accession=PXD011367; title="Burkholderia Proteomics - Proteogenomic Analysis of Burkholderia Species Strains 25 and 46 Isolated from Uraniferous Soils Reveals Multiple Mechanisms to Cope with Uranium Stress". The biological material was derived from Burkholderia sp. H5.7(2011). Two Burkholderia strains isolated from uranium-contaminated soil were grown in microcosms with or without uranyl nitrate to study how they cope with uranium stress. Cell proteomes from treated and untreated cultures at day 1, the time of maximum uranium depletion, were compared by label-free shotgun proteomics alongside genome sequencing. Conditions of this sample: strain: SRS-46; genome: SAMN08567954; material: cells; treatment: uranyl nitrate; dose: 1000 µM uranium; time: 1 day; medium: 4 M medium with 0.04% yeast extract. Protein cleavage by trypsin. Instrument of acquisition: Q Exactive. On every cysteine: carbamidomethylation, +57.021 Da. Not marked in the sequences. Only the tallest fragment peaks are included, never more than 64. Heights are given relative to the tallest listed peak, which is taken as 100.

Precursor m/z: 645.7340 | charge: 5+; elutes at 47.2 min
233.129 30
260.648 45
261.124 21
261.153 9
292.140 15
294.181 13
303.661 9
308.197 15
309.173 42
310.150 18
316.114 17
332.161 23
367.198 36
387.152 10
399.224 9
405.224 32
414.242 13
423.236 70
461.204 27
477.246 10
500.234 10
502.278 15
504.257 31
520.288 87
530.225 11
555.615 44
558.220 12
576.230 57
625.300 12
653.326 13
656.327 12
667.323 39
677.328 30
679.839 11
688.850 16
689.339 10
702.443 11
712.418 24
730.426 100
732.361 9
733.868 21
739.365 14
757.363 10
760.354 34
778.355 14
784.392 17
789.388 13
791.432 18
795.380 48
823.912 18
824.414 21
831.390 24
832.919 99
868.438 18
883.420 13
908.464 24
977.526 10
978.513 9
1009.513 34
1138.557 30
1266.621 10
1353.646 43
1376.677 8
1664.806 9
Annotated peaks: y3 +YGK 367.20; y4 +H 504.26; y5 +Y 667.32; y6 +Q 795.38; y7 +I 908.46; y8 +T 1009.51; y9 +E 1138.56; y10 +Q 1266.62; y11 +S 1353.65; y11++ 677.33; y12++ +I 733.87; y13++ +T 784.39; y14++ +P 832.92; y14+++ 555.62; y15++ +A 868.44; b3 +AHT 310.15; b4 +L 423.24; b5 +P 520.29; b5++ 260.65; b6++ +P 309.17; b7 +L 730.43; b8++ +P 414.24; b12++ 653.33; b13 +A 1376.68; b13++ 688.85; y6-NH3 778.36; y10-NH3++ 625.30; y14-H2O++ 823.91; b3-H2O 292.14; b4-H2O 405.22; b5-H2O 502.28; b7-H2O 712.42; b13-H2O++ 679.84; int PY-CO 233.13; int PY 261.12; int LPP 308.20; int AED 316.11; int PYA 332.16; int AEDA 387.15; int PTIS 399.22; int PYAE 461.20; int PYAED 576.23; int PTISQE 656.33; y14-H2O++ M+1 824.41
Rank 1: AHTLPPLPYAEDALAPTISQETIQYHYGK
How sure: 0.99
PTMs: none; Theoretical neutral mass: 3223.6190 Da; Backbone bonds with an ion: 21 of 28; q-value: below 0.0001